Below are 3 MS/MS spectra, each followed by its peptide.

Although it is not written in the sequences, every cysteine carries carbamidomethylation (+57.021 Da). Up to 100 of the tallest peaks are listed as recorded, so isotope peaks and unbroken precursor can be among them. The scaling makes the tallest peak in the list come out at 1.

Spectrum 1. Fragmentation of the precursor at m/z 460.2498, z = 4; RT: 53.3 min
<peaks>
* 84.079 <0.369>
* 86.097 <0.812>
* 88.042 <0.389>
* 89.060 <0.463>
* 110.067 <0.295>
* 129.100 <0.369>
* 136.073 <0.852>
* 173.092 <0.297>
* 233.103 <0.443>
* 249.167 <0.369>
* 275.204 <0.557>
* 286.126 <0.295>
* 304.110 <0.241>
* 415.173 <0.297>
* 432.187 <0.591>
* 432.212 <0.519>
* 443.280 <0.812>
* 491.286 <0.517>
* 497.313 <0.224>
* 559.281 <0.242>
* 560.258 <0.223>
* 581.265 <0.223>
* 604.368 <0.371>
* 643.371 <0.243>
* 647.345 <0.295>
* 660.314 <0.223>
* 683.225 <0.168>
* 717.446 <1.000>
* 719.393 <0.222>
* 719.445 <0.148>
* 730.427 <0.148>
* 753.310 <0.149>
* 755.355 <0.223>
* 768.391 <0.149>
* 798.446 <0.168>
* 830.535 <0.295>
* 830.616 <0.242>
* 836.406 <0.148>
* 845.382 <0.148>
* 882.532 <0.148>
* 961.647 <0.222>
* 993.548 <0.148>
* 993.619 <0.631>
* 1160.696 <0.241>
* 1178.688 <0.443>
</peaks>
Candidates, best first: {"MTAQLDNAYILLTDKK": 0.99}
Calculated mass: 1836.9655 Da | Explained intensity: 45% | Bonds covered: 9 of 15 | From protein: Chaperonin GroEL (groEL, P42383)
Fragment annotation:
86.10 imm L/I
129.10 y1-18
136.07 imm Y
173.09 TA internal
275.20 y2
286.13 b3-18
432.19 b4
491.29 y4
604.37 y5
647.35 y11^2+
660.31 b6
717.45 y6
830.54 y7
845.38 b8
1178.69 y10

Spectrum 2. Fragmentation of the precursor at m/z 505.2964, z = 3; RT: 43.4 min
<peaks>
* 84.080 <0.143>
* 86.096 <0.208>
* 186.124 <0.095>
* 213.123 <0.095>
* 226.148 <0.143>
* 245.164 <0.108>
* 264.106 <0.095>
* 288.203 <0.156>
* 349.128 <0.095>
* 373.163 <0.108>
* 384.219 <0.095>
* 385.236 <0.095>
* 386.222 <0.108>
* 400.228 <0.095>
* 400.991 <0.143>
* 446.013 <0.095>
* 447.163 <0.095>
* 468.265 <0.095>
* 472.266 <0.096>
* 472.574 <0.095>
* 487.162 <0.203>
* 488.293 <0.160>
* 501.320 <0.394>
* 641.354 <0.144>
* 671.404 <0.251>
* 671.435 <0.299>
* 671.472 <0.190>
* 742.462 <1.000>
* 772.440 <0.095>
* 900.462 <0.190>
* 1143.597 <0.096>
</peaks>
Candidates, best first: {"ATKEAGTIAGLNVLR": 0.90}
Calculated mass: 1512.8624 Da | Explained intensity: 52% | Bonds covered: 6 of 14 | From protein: Chaperone protein DnaK (dnaK, P55994)
Fragment annotation:
84.08 imm K-17
86.10 imm L/I
288.20 y2
501.32 y4
671.40 y13^2+
671.44 y6
742.46 y7
772.44 b8
900.46 b10

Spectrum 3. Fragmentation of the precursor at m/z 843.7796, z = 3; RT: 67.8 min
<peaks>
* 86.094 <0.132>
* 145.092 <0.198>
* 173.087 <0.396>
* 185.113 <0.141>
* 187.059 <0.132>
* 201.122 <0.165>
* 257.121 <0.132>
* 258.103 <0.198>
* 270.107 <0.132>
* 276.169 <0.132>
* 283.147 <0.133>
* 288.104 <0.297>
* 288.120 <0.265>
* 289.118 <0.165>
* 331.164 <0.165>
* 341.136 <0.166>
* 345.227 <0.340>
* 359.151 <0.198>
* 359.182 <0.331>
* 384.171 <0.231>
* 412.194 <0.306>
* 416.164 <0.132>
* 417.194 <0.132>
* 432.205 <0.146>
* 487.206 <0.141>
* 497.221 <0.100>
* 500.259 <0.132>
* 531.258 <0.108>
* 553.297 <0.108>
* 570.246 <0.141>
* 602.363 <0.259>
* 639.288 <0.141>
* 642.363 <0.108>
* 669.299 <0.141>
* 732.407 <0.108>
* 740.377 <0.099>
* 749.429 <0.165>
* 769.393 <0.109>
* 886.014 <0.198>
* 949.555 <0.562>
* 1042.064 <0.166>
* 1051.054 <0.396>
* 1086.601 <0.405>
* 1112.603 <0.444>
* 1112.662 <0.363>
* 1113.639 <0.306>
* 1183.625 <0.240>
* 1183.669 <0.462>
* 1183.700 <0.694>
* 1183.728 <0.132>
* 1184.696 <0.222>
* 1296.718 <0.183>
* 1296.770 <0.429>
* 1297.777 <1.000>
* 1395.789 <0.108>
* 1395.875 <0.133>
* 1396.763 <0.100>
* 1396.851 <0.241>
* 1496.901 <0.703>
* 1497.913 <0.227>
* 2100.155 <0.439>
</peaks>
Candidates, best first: {"TADAAGDGTTTATVLAYSIFKEGLR": 0.90}
Calculated mass: 2528.2758 Da | Explained intensity: 24% | Bonds covered: 11 of 24 | From protein: Chaperonin GroEL (groEL, P42383)
Fragment annotation:
86.09 imm L/I
270.11 b3-18
288.12 b3
345.23 y3
359.15 b4
487.21 b6
602.36 y5
732.41 y6-17
749.43 y6
949.56 y8
1112.60 y9
1183.67 y10
1296.72 y11
1395.79 y12

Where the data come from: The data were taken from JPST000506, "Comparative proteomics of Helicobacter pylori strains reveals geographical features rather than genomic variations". Sample conditions: organism: Helicobacter pylori. Digest: trypsin.